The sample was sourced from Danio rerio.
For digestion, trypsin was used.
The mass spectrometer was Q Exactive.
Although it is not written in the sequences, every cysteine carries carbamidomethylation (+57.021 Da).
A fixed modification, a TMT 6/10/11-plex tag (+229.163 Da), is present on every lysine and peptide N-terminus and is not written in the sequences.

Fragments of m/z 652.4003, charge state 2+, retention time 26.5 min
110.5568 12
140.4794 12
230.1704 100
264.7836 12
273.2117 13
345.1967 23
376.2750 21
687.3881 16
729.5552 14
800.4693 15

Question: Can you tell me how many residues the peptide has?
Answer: The peptide is 7 residues long.

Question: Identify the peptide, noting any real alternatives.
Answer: DLTQLQK (98%)

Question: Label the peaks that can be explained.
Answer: {"230.17": "intact tag", "345.20": "b(1)+", "376.28": "y(1)+", "687.39": "b(4)+", "800.47": "b(5)+"}